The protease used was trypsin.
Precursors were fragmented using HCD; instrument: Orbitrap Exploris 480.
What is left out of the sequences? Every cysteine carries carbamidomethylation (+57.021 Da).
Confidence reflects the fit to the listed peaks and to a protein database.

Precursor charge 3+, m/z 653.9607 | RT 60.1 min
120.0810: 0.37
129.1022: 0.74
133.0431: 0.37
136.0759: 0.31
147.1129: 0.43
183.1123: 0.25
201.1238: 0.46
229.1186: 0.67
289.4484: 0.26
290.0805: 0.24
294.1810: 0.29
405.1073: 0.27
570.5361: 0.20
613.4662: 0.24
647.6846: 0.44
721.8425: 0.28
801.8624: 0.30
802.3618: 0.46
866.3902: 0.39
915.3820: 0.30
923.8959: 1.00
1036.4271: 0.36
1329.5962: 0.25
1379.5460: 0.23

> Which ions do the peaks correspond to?
F immonium = 120.0810, y1-H2O = 129.1022, C(cam) immonium = 133.0431, Y immonium = 136.0759, y1 = 147.1129, a2 = 201.1238, b2 = 229.1186, int EC = 290.0805, y2 = 294.1810, int DEC = 405.1073, y11 2+ = 721.8425, y12 2+ = 801.8624, y12 2+ isotope = 802.3618, y13 2+ = 866.3902, y14-NH3 2+ = 915.3820, y14 2+ = 923.8959, y10 = 1329.5962

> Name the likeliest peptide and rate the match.
1. IDECLEYMRNNNNFK (confidence 0.99)

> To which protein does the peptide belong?
Conserved oligomeric Golgi complex subunit 3 (LOC113496363, A0A7E5VSN1), residues 195 to 209.

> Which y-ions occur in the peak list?
y1, y2, y10, y11, y12, y13 and y14.

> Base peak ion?
At m/z 923.8959: y14 2+, corresponding to the last 14 residues (DECLEYMRNNNNFK), charge 2+.

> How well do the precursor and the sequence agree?
The mass error is -0.6 ppm, as the calculated m/z is 653.9611.